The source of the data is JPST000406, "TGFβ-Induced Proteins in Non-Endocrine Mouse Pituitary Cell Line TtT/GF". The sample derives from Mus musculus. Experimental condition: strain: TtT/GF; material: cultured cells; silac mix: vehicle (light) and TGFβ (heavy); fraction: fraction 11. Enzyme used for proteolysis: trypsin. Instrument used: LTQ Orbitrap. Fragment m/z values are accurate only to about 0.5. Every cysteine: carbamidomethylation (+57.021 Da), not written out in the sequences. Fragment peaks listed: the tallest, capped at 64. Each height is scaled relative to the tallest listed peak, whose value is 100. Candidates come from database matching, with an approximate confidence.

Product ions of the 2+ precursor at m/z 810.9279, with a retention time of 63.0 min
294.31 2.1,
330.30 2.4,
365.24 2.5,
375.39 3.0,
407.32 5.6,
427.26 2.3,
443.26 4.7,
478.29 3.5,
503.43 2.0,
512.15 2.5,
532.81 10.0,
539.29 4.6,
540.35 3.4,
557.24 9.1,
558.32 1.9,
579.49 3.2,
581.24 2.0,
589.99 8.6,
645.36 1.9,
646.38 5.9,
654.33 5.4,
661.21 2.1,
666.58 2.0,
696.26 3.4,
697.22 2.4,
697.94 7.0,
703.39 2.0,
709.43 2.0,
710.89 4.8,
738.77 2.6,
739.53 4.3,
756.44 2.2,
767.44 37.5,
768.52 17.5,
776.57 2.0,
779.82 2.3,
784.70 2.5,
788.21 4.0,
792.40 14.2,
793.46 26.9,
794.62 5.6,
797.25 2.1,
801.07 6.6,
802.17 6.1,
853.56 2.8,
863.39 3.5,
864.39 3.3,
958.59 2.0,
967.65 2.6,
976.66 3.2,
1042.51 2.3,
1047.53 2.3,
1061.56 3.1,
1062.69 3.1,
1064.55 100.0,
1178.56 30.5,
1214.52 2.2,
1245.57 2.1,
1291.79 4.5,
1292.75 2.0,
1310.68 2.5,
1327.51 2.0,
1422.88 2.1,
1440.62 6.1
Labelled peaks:
ion	m/z
y2	294.31
b3	330.30
y3	407.32
y7^2+	427.26
b4	443.26
y4	478.29
y9^2+	532.81
b5-H2O	539.29
b5	557.24
b5 iso1	558.32
y5	579.49
y10^2+	589.99
y11^2+	646.38
b6	654.33
y12^2+	710.89
y6	739.53
y13^2+	767.44
y7	853.56
b9	1042.51
y9-NH3	1047.53
y9	1064.55
y10	1178.56
b11	1214.52
y11	1291.79
y11 iso1	1292.75
b12-NH3	1310.68
b12	1327.51
b13	1440.62
Proposed sequence: SLELNPNNCTALLR[+6.0201] (0.99)
Mods: a heavy SILAC label on R14
Error: +1.0 ppm
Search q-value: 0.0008
Measured neutral mass: 1619.841 Da
Stretches of unproven order: none